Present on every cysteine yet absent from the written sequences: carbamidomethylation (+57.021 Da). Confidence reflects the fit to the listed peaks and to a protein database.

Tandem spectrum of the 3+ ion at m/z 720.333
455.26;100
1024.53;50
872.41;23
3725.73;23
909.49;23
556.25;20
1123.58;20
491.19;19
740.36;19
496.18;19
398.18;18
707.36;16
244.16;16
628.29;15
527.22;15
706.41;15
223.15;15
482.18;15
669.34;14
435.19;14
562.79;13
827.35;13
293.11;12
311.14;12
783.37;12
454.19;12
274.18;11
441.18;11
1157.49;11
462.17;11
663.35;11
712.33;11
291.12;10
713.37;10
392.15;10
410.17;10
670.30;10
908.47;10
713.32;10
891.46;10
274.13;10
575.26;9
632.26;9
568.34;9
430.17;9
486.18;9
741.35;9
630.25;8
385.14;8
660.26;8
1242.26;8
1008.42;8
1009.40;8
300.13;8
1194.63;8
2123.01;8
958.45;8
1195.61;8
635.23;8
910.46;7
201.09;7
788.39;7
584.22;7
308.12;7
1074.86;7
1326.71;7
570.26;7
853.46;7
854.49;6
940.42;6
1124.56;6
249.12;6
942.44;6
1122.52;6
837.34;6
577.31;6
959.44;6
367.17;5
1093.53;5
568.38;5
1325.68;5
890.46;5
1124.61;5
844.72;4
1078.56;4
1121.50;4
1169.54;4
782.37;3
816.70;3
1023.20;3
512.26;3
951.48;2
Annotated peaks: y2+ 244.16, y4+ 455.26, y5+ 568.34, y8+ 909.49, y9+ 1024.53, y10+ 1123.58, y11+ 1194.63, y12+ 1325.68, y12++ 663.35, y14++ 788.39, internal-SYEF 527.22
Shortlist:
* GSYEFYSMAVDGFHIPNPK (99%)
Monoisotopic mass: 2157.9830 Da
Matched intensity: 26%
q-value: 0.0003
Taxon: Mus musculus
Residues the ladder does not order: G1-F5, Y6-S7, G12-H14, P16-N17, P18-K19

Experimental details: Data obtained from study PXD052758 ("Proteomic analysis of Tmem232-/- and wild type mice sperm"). Species of origin: Mus musculus. Sample conditions: material: sperm from caudal epididymis; time: 8 weeks old; multiplexed genotypes: Tmem232 knockout and wild type. The digestion used trypsin. Recorded on timsTOF Pro. Fragments with a clear isotope pattern were recalculated as singly charged ions.